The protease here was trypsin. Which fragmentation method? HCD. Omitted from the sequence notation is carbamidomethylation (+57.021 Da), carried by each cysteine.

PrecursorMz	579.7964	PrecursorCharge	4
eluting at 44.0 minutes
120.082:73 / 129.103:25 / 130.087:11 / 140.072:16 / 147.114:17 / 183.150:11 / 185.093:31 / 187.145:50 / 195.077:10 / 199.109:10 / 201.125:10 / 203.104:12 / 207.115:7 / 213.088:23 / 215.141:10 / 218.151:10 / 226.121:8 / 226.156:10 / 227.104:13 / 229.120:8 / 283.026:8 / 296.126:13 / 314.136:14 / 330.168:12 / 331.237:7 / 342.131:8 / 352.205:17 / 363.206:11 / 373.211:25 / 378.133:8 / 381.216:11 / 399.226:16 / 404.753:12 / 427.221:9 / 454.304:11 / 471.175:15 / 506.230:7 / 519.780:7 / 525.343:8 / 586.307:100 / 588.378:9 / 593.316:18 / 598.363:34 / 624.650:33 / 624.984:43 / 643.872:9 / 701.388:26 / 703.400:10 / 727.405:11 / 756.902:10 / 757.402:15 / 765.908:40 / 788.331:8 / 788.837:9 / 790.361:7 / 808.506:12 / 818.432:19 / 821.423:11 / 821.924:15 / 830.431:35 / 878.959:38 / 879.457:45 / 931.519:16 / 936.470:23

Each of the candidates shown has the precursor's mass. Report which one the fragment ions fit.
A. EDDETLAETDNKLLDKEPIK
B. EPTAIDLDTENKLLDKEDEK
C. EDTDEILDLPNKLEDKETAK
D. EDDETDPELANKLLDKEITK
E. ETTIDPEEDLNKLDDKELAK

The answer is E. The b and y ions that match come to 1 for A, 3 for B, 2 for C, 1 for D and 16 for E.

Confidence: 0.99
Matched peaks:
129.103,y(1)-H2O
130.087,y(1)-NH3
147.114,y(1)
187.145,internal TI-CO
199.109,internal PE-CO
201.125,y(2)-NH3
203.104,a(2)
213.088,b(2)-H2O
215.141,internal TI
218.151,y(2)
227.104,internal PE
229.120,internal ID
314.136,b(3)-H2O
330.168,internal TID
331.237,y(3)
342.131,internal DPE
352.205,y(6)^2
427.221,b(4)-H2O
471.175,internal DPEE
586.307,y(15)^3
588.378,y(5)
624.650,y(16)^3
624.984,y(16)^3 iso1
643.872,y(11)^2
701.388,y(12)^2
703.400,y(6)
756.902,y(13)-H2O^2
757.402,y(13)-NH3^2
765.908,y(13)^2
818.432,y(7)
821.423,y(14)-H2O^2
821.924,y(14)-NH3^2
830.431,y(14)^2
878.959,y(15)^2
879.457,y(15)^2 iso1
931.519,y(8)
936.470,y(16)^2